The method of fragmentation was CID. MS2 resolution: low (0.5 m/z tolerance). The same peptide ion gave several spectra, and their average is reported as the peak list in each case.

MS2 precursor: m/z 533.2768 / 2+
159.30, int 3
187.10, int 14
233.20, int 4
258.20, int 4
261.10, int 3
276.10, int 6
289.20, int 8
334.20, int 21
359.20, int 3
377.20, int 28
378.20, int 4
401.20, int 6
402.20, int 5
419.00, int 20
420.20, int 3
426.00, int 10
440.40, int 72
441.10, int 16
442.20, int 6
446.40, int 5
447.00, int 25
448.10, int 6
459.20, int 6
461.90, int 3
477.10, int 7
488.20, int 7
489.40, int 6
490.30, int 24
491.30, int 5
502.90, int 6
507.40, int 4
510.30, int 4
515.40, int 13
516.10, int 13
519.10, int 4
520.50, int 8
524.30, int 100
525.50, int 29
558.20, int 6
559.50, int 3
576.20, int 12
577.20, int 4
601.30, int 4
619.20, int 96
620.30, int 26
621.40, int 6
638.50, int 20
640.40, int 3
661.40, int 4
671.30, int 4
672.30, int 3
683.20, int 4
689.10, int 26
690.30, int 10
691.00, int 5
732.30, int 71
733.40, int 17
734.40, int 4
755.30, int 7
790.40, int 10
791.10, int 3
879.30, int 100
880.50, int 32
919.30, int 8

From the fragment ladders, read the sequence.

The neutral mass is 1064.539 Da for the 2+ precursor at m/z 533.2768.

We read the y series from the C-terminus, starting from water plus a proton (19.018):
y2 276.10: +257.08 = a gap consistent with A + W, or E + K/Q, or R + T
y3 377.20: +101.10 = T
y4 490.30: +113.10 = L/I
y5 619.20: +128.90 = E
y6 732.30: +113.10 = L/I
y7 879.30: +147.00 = F
The last y ion falls 186.25 short of MH+, which corresponds to a gap consistent with W, or A + D, or E + G, or S + V

b ladder, read from the N-terminal end, beginning with a proton (1.007):
b? 187.10: +186.09 = a gap consistent with W, or A + D, or E + G, or S + V
b? 334.20: +147.10 = F
b? 447.00: +112.80 = L/I
b? 576.20: +129.20 = E
b? 689.10: +112.90 = L/I
b? 790.40: +101.30 = T
b? 919.30: +128.90 = E
Remainder from the last b ion to MH+ minus water: 128.24 = K/Q

Sequence with mass gaps: {186.09}FLELTE(K/Q). I and L are not distinguished.

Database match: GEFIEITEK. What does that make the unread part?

Gap 186.09 -> GE (186.064)
Calculated mass 1064.539 Da; observed 1064.539 Da.

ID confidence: firm
Identified fragments: 187.10 -> b2; 276.10 -> y2; 334.20 -> b3; 359.20 -> y3-H2O; 377.20 -> y3; 378.20 -> y3 M+1; 440.40 -> y7++; 447.00 -> b4; 448.10 -> b4 M+1; 490.30 -> y4; 491.30 -> y4 M+1; 524.30 -> p-H2O++; 558.20 -> b5-H2O; 576.20 -> b5; 577.20 -> b5 M+1; 601.30 -> y5-H2O; 619.20 -> y5; 620.30 -> y5 M+1; 671.30 -> b6-H2O; 689.10 -> b6; 732.30 -> y6; 733.40 -> y6 M+1; 790.40 -> b7; 879.30 -> y7; 919.30 -> b8